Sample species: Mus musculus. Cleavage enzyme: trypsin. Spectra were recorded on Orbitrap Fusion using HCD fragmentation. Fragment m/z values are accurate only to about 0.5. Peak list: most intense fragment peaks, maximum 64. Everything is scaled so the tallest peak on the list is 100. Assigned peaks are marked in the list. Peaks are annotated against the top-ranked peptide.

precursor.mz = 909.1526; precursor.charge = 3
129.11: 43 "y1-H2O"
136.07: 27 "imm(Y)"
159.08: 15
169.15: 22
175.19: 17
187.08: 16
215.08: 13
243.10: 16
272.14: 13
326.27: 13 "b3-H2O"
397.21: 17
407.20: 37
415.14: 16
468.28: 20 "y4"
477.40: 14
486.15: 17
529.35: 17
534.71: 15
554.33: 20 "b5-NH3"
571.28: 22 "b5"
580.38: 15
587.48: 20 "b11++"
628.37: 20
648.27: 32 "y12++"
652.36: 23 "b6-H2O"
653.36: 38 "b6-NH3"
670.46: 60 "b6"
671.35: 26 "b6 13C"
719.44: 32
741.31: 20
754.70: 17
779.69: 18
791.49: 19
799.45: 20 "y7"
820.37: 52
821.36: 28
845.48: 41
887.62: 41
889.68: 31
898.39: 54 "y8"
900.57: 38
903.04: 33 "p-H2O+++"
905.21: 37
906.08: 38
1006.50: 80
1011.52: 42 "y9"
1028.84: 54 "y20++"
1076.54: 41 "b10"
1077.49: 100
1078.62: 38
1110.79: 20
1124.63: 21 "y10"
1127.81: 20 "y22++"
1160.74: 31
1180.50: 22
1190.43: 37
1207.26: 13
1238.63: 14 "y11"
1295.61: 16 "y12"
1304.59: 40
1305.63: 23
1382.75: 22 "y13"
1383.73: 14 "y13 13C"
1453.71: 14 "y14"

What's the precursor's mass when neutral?
In daltons, 2724.436, from (m/z − 1.00728) × 3.

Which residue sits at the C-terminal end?
Lysine (K)

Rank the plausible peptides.
1. QSQKVVPPPDPVASGNIIVTETSYAK (high, 99%)